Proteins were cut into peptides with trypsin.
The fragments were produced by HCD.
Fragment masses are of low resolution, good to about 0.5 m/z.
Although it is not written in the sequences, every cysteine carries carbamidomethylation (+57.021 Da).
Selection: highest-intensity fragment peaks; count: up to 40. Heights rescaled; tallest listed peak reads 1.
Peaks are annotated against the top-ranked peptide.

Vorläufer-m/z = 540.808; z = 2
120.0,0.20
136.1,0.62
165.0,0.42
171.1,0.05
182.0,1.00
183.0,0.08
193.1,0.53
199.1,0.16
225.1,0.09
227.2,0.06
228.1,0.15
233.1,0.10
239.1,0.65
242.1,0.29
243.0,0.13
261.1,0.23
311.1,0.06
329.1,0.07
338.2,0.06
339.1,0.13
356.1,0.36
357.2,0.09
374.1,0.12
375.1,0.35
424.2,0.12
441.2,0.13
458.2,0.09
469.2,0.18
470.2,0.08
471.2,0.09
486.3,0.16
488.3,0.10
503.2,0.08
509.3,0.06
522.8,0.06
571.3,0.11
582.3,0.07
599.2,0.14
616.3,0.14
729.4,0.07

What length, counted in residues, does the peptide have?
9 residues.

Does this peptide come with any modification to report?
The answer is no.

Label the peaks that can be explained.
182.0: y1 +Y
239.1: y2 +G
242.1: b2 +LQ
356.1: b3 +N
469.2: b4 +L
616.3: b5 +F
729.4: b6 +L
165.0: y1-NH3
225.1: b2-NH3
338.2: b3-H2O
339.1: b3-NH3
441.2: a4
120.0: F immonium
136.1: Y immonium
357.2: b3+i

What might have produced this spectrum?
LQNLFLIGY
Conf.: 99%

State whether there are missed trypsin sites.
No missed cleavages.

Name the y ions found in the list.
y1 and y2.